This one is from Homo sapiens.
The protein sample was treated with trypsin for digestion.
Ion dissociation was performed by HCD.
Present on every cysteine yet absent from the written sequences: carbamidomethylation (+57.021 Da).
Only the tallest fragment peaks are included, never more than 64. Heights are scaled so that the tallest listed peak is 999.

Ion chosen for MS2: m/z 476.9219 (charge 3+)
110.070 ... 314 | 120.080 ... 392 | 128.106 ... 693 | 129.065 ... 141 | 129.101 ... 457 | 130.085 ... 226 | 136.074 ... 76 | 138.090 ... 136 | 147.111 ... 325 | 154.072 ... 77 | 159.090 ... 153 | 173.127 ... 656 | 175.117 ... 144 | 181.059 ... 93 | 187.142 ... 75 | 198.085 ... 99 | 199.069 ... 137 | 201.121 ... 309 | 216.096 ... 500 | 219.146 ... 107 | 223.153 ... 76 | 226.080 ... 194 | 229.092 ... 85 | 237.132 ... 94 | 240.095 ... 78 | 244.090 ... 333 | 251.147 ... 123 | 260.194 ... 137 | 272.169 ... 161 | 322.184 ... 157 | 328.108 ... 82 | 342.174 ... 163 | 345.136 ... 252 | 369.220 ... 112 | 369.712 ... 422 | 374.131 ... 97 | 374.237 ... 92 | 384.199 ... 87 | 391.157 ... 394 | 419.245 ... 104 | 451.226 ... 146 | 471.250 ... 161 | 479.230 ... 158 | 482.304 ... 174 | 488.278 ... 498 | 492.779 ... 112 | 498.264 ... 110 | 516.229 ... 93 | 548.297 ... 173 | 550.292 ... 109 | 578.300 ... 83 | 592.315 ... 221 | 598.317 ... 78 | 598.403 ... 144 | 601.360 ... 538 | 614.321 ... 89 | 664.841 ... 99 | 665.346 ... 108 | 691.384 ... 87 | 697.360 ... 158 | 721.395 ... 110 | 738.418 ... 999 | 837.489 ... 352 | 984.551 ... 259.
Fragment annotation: 147.111 [y1] | 260.194 [y2] | 374.237 [y3] | 488.278 [y4] | 601.360 [y5] | 738.418 [y6] | 369.712 [y6^2] | 837.489 [y7] | 419.245 [y7^2] | 984.551 [y8] | 492.779 [y8^2] | 614.321 [y10^2] | 664.841 [y11^2] | 201.121 [b2] | 129.101 [y1-H2O] | 130.085 [y1-NH3] | 471.250 [y4-NH3] | 721.395 [y6-NH3] | 548.297 [y9-H2O^2] | 173.127 [a2] | 198.085 [int. TN-H2O] | 216.096 [int. TN] | 223.153 [int. HI-CO] | 226.080 [int. NE-H2O] | 229.092 [int. NN] | 237.132 [int. VH] | 244.090 [int. NE] | 251.147 [int. HI] | 342.174 [int. INN] | 345.136 [int. TNE] | 384.199 [int. FVH] | 391.157 [int. NEF] | 479.230 [int. HINN] | 110.070 [imm H] | 120.080 [imm F] | 665.346 [y11^2 M+1]
Proposed sequence: VTNEFVHINNLK at M+1 - 90%
Molecular formula: C64H102N18O19; Calculated monoisotopic mass: 1426.7569 Da; Matched intensity: 71%; Neutral mass: 1427.744 Da (M+1 peak); Order not shown by the fragments: N3-E4